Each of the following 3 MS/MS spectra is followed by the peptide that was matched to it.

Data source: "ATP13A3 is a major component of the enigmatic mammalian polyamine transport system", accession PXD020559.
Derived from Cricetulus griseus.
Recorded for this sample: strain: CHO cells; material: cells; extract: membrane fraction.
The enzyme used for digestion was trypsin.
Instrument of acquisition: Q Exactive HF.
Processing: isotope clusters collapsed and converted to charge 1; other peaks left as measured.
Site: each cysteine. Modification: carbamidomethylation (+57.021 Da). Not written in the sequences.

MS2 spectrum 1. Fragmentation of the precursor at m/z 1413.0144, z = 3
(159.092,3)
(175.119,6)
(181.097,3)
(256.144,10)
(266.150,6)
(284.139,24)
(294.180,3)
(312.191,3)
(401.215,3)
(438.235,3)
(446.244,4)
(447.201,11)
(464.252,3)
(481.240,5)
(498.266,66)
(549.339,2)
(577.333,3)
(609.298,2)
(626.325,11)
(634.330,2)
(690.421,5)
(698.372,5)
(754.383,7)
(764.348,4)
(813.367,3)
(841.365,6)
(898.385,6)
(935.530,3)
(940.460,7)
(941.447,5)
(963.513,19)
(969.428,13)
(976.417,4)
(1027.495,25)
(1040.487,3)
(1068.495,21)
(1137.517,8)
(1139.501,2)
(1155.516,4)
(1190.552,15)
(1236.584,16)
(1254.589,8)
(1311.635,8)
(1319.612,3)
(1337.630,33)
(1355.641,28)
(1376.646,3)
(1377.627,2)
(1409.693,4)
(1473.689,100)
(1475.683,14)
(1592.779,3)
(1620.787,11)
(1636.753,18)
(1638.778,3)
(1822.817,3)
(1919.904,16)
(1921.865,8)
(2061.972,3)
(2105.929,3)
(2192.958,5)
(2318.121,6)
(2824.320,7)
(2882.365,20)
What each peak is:
175.119  y1+ +R
401.215  y3+ +PE
498.266  y4+ +P
626.325  y5+ +Q
754.383  y6+ +Q
940.460  y7+ +W
1027.495  y8+ +S
1190.552  y9+ +Y
1376.646  y10+ +W
1473.689  y11+ +P
1636.753  y12+ +Y
1822.817  y13+ +W
1919.904  y14+ +P
2105.929  y16+ +GE
2192.958  y17+ +S
2882.365  y24+
841.365  b8+
898.385  b9+ +G
969.428  b10+ +A
1068.495  b11+ +V
1155.516  b12+ +S
1254.589  b13+ +V
1355.641  b14+ +T
1620.787  b17+ +PPA
2318.121  b24+
481.240  y4-NH3+
609.298  y5-NH3+
1137.517  b12-H2O+
1236.584  b13-H2O+
1337.630  b14-H2O+
813.367  a8+
1040.487  a11+
1592.779  a17+
256.144  int. PW-CO
266.150  int. PPA
284.139  int. PW
294.180  int. PTL-H2O
312.191  int. PTL
447.201  int. PWY
464.252  int. PPAPT
577.333  int. PPAPTL
159.092  imm. W
1377.627  y10+ 13C
Peptide: DTDLSTAHGAVSVTPPAPTLLSGEPWYPWYSWQQPPER (prob. 0.99)
Error: -0.4 ppm; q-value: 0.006; Order not shown by the fragments: D1-H8, P15-A17, P18-L21, G23-E24, P36-E37

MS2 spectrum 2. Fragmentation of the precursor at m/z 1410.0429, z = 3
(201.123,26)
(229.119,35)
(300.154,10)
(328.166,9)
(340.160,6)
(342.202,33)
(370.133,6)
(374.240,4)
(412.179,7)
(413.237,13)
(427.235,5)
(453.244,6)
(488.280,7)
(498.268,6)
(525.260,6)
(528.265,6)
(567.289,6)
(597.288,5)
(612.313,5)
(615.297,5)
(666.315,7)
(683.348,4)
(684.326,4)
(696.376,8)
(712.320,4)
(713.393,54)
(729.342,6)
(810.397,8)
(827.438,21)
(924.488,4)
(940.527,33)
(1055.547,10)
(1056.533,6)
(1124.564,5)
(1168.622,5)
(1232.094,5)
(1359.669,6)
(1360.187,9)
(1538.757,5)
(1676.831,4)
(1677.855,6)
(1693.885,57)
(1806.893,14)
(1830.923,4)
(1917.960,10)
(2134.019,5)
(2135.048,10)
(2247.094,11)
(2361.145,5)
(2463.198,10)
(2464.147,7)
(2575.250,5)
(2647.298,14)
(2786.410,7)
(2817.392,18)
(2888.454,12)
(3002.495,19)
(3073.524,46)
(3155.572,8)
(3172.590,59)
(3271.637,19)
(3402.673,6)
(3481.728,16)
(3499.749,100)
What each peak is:
374.240  y3+ +INK
488.280  y4+ +N
713.393  y6+ +PQ
827.438  y7+ +N
940.527  y8+ +L
1055.547  y9+ +D
1168.622  y10+ +L
1693.885  y15+
1830.923  y16+ +H
1917.960  y17+ +S
2134.019  y19+ +SE
2247.094  y20+ +I
2463.198  y22+ +SE
1232.094  y22++
2647.298  y24+ +AL
1359.669  y25++ +A
2817.392  y26+ +V
2888.454  y27+ +A
3002.495  y28+ +N
3073.524  y29+ +A
3172.590  y30+ +V
3271.637  y31+ +V
3402.673  y32+ +M
3499.749  y33+ +P
229.119  b2+ +DL
342.202  b3+ +I
413.237  b4+ +A
528.265  b5+ +D
615.297  b6+ +S
729.342  b7+ +N
1056.533  b10+ +PMV
1806.893  b35++
300.154  y5-NH3++
696.376  y6-NH3+
810.397  y7-NH3+
1676.831  y15-NH3+
3481.728  y33-H2O+
597.288  b6-H2O+
712.320  b7-NH3+
3155.572  b31-H2O+
201.123  a2+
328.166  int. PMV
340.160  int. NPQ
427.235  int. PMVV
453.244  int. LNPQ
498.268  int. PMVVA
567.289  int. PQNIN
612.313  int. PMVVAN
1360.187  y25++ 13C
1677.855  y15-NH3+ 13C
2135.048  y19+ 13C
Peptide: DLIADSNPMVVANAVAALSEISESHPNSNLLDLNPQNINK (prob. 0.99)
Error: -1.2 ppm; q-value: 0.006; Order not shown by the fragments: D1-L2, A17-L18, S19-E20, S22-E23, P26-L30, I38-K40

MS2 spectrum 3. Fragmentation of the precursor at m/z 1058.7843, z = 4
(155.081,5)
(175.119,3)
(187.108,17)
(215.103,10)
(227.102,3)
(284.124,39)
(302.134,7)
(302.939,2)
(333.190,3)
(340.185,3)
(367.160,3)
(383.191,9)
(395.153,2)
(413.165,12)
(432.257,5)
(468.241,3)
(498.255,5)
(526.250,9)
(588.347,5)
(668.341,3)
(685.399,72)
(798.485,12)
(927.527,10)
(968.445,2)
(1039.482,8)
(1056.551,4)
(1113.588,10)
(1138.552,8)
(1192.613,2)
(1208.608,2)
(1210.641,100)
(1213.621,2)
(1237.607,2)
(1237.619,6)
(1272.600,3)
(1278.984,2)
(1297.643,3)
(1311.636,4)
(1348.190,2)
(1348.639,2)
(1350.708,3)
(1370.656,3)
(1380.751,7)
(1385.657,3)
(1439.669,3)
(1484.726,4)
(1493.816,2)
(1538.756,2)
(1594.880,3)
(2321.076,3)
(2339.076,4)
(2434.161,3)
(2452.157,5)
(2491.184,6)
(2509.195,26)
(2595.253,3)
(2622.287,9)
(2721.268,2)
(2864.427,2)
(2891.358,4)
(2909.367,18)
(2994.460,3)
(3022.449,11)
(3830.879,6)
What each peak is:
175.119  y1+ +R
333.190  y3+ +SA
432.257  y4+ +V
588.347  y6+ +GV
685.399  y7+ +P
798.485  y8+ +L
927.527  y9+ +E
1056.551  y10+ +E
1113.588  y11+ +G
1210.641  y12+ +P
1380.751  y14+ +GI
1493.816  y15+ +L
1594.880  y16+ +T
215.103  b2+ +DV
302.134  b3+ +S
498.255  b5+ +VP
1439.669  b13+
1538.756  b14+ +V
2909.367  b27+
3022.449  b28+ +I
1192.613  y12-H2O+
284.124  b3-H2O+
383.191  b4-H2O+
2721.268  b25-H2O+
2891.358  b27-H2O+
187.108  a2+
2994.460  a28+
155.081  int. PG
227.102  int. PE
340.185  int. PEL
413.165  int. PGEE
468.241  int. PELQ
526.250  int. PGEEL
Peptide: DVSVPELQEAYHAVVLSYGAEDHQTLGIPGEELPGVVSAR (prob. 0.99)
Error: +0.2 ppm; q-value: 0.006; Protein match: NADPH:adrenodoxin oxidoreductase, mitochondrial (Fdxr, A0A8C2LAK7); Residues: 118-157; Order not shown by the fragments: D1-V2, V4-P5, E6-A13, V15-Q24, G35-V36, S38-A39